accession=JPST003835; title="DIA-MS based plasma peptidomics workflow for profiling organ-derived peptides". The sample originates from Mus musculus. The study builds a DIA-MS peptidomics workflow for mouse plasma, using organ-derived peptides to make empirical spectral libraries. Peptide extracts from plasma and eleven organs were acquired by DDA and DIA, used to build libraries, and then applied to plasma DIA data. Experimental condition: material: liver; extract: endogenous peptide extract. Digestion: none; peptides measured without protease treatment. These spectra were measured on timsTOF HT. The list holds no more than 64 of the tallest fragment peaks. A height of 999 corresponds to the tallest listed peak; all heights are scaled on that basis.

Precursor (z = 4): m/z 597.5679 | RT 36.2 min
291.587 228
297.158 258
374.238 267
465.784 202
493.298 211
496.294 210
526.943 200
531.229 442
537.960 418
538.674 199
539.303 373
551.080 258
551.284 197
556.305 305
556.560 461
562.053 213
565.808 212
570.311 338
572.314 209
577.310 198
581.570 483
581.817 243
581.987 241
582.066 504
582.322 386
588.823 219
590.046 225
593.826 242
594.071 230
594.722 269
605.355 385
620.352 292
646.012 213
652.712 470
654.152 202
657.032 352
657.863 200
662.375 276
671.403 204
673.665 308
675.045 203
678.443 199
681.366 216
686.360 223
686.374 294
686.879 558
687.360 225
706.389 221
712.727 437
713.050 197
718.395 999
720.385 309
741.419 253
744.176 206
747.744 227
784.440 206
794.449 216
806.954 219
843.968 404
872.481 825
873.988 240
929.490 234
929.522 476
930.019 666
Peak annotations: y10++ at 686.374 | y13++ at 843.968 | y14++ at 872.481 | y14+++ at 581.987 | y16+++ at 662.375 | y18+++ at 718.395 | b5 at 531.229 | y12-H2O++ at 784.440 | precursor-CH4SO++++ at 581.570 | precursor-CH4SO++++ isotope at 581.817 | precursor-CH4SO++++ 2nd isotope at 582.066 | precursor-CH4SO++++ 3rd isotope at 582.322
Candidate: M[Oxidation]SPAQLGTTIYKEFEKRKML - high, 90%
Modifications: oxidation on M1; Molecular formula: C106H175N27O31S2; Mass error: +1.5 ppm; Matched intensity: 27%; Cleavages seen: 6 of 19; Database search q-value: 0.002; Source protein: Succinate--CoA ligase [ADP/GDP-forming] subunit alpha, mitochondrial (Suclg1, Q9WUM5); Position in protein: 327-346; Organism: Mus musculus; Order not fixed by the main ion series: M1-S2, P3-A4, T8-I10, Y11-L20